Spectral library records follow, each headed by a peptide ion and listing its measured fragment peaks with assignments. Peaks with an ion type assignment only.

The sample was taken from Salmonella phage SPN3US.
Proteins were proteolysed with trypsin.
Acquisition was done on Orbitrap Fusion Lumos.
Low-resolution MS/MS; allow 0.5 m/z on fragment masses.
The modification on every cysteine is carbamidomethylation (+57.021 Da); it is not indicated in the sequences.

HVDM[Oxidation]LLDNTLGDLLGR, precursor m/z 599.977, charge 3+
(173.10 9) <y3++> | (175.15 13) <y1>
(209.14 7) <a2> | (232.16 10) <y2>
(237.13 10) <b2> | (328.18 7) <y3-NH3>
(345.26 11) <y3> | (441.36 7) <y4-NH3>
(458.32 21) <y4> | (499.26 14) <b4>
(519.25 21) <b9-H2O++> | (528.22 25) <b9++>
(573.31 16) <y5> | (612.28 36) <b5>
(630.38 100) <y6> | (631.39 12) <y6 13C>
(725.35 15) <b6> | (743.43 32) <y7>
(840.36 13) <b7> | (844.47 8) <y8>
(954.44 40) <b8> | (955.50 8) <b8 13C>
(1055.42 10) <b9> | (1073.59 7) <y10>
Match confidence: high, 99%

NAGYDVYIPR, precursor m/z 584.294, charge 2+
(136.23 18) <imm(Y)> | (158.18 65) <a2>
(169.17 8) <b2-NH3> | (175.24 9) <y1>
(186.24 70) <b2> | (215.24 2) <a3>
(225.25 3) <b3-H2O> | (226.26 7) <b3-NH3>
(243.23 26) <b3> | (255.28 12) <y2-NH3>
(272.28 42) <y2> | (368.32 3) <y3-NH3>
(378.27 9) <a4> | (385.37 20) <y3>
(389.24 3) <b4-NH3> | (406.26 2) <b4>
(503.34 3) <b5-H2O> | (504.31 6) <b5-NH3>
(521.31 4) <b5> | (548.39 58) <y4>
(549.29 5) <y4 13C> | (647.43 50) <y5>
(648.41 3) <y5 13C> | (762.40 71) <y6>
(763.41 5) <y6 13C> | (766.35 2) <b7-NH3>
(925.51 32) <y7> | (926.48 3) <y7 13C>
(982.47 100) <y8> | (983.45 10) <y8 13C>
Match confidence: high, 99%

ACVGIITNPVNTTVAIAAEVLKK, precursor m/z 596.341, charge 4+
(147.18 7) <y1> | (232.14 37) <b2>
(275.25 7) <y2> | (331.22 9) <b3>
(370.34 6) <y3-H2O> | (371.28 7) <y3-NH3>
(379.85 11) <y7++> | (388.26 22) <y3>
(436.31 9) <y8++> | (469.27 10) <y4-H2O>
(483.24 22) <b5-H2O> | (484.32 8) <b5-H2O 13C>
(487.33 10) <y4> | (501.27 35) <b5>
(518.75 35) <y15+++> | (571.95 8) <y11++>
(614.31 13) <b6> | (616.38 7) <y5>
(679.48 41) <y13++> | (687.39 19) <y6>
(697.35 7) <b7-H2O> | (729.01 15) <y14++>
(758.44 35) <y7> | (759.50 10) <y7 13C>
(768.59 13) <y15-H2O++> | (777.57 100) <y15++>
(829.38 10) <b8> | (834.57 15) <y16++>
(871.55 17) <y8> | (885.03 8) <y17++>
(942.56 32) <y9> | (943.52 9) <y9 13C>
(1041.64 17) <y10> | (1142.62 8) <y11>
(1357.64 6) <y13>
Match confidence: high, 99%

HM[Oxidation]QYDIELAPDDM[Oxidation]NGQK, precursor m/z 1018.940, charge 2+
(129.15 20) <y1-H2O> | (147.29 24) <y1>
(257.24 11) <y2-H2O or a2> | (258.21 14) <y2-NH3>
(285.20 100) <b2> | (413.15 22) <b3>
(446.31 21) <y4> | (576.24 25) <b4>
(593.33 30) <y5> | (663.26 12) <a5>
(691.31 47) <b5> | (708.42 30) <y6>
(804.32 25) <b6> | (903.42 15) <y8-NH3>
(916.37 10) <b7-NH3> | (920.49 100) <y8>
(933.38 30) <b7> | (991.44 49) <y9>
(1046.47 18) <b8> | (1104.44 23) <y10>
(1117.50 41) <b9> | (1118.48 11) <b9 13C>
(1233.50 12) <y11>
Match confidence: high, 99%